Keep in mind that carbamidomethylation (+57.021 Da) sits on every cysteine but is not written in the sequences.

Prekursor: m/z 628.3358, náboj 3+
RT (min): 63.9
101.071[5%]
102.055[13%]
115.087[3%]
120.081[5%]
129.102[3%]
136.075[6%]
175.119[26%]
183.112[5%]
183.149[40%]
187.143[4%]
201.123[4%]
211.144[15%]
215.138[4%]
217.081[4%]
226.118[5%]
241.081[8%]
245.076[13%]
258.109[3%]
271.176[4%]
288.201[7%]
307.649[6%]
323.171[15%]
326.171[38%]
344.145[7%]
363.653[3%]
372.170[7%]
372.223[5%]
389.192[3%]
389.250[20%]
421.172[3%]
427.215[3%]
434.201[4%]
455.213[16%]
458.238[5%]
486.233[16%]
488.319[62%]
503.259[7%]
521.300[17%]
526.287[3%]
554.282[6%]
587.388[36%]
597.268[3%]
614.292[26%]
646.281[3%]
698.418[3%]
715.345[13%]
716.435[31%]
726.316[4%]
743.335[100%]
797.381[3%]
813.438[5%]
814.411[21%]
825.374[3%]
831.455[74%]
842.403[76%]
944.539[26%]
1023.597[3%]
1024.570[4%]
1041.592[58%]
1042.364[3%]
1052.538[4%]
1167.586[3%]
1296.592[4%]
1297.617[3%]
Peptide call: PPQYQEVPLDEVVTLR (confidence 99%)
Mods: none; Calculated monoisotopic mass: 1881.9836 Da; Error: +1.0 ppm; Bonds covered: 13 of 15; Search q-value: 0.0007; Measured neutral mass: 1881.986 Da; Order not fixed by the main ion series: P1-Q3
Assigned peaks: y1 = 175.119 | y2 = 288.201 | y3 = 389.250 | y4 = 488.319 | y5 = 587.388 | y6 = 716.435 | y7 = 831.455 | y8 = 944.539 | y9 = 1041.592 | y9++ = 521.300 | b3 = 323.171 | b4 = 486.233 | b5 = 614.292 | b6 = 743.335 | b7 = 842.403 | b9 = 1052.538 | y2-NH3 = 271.176 | y3-NH3 = 372.223 | y6-H2O = 698.418 | y7-H2O = 813.438 | y9-NH3 = 1024.570 | b5-NH3 = 597.268 | b7-NH3 = 825.374 | a4 = 458.238 | a6 = 715.345 | a7 = 814.411 | internal-VT-H2O = 183.112 | internal-PL-CO = 183.149 | internal-TL-CO = 187.143 | internal-VT = 201.123 | internal-PL = 211.144 | internal-TL = 215.138 | internal-DE-CO = 217.081 | internal-PQ = 226.118 | internal-DE = 245.076 | internal-QE = 258.109 | internal-EVP = 326.171 | internal-DEV = 344.145 | internal-YQE = 421.172 | internal-PLDE = 455.213 | internal-PLDEV = 554.282 | internal-PQYQE = 646.281 | immonium Q = 101.071 | immonium E = 102.055 | immonium Y = 136.075

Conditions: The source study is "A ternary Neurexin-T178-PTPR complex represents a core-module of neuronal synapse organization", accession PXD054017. The study covers Mus musculus and Rattus norvegicus. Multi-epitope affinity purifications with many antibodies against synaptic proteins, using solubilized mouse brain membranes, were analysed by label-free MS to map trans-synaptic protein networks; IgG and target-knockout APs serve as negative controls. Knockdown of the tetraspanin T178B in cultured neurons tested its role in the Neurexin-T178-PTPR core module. The sample: genotype: T178B knockdown (shRNA); treatment: affinity purification with anti-PTPRS; method: Q Exactive HF-X, HCD top25. Proteins were subjected to digestion with trypsin.